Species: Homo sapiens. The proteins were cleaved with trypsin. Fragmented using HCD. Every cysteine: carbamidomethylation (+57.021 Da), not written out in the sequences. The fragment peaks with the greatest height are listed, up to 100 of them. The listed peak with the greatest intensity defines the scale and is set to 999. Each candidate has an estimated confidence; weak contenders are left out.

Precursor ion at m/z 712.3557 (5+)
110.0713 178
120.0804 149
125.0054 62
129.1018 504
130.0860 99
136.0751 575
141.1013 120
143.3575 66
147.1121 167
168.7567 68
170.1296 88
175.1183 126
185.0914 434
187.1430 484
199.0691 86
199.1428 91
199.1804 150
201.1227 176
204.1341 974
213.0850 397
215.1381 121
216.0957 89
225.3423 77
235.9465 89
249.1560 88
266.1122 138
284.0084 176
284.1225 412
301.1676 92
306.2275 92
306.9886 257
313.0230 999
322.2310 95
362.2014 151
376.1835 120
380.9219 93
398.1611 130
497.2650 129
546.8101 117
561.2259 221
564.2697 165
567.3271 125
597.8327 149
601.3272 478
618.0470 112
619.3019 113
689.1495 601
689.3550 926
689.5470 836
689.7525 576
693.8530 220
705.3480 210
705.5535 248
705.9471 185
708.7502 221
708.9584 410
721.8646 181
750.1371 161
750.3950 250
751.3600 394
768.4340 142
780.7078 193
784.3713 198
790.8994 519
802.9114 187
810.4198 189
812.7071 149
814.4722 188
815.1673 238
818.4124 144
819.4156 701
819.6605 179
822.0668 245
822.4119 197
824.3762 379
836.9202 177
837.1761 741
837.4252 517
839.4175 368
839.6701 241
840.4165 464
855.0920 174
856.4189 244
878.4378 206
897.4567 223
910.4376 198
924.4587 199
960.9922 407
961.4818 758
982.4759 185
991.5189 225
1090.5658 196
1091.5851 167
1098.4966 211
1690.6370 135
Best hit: DPANYILHAVLVHSGDN[Deamidated]HGGHYVVYLNPKGDGK
Assignment confidence: fair
Runners-up: DPANYILHAVLVHSGDNHGGHYVVYLN[Deamidated]PKGDGK (speculative); DPANYILHAVLVHSGDNHGGHYVVYLNPKGDGK selected as M+1 (speculative)
Observed mass: 3556.742 Da
Assignments for the first candidate: y2 204.1341, immonium Y 136.0751, y1-H2O 129.1018, y6 601.3272, a2 185.0914, b3 284.1225, p-NH3^5 708.9584, b2 213.0850, y21+++ 751.3600, y23+++ 822.0668, b24+++ 856.4189, y9 991.5189, b5 561.2259, p-H2O^5 708.7502, b8 924.4587, y22+++ 784.3713, immonium H 110.0713, y24+++ 855.0920, y1 147.1121, b3-H2O 266.1122, b4 398.1611, y13+++ 497.2650, y4 376.1835, y17+++ 619.3019, y1-NH3 130.0860, y6++ 301.1676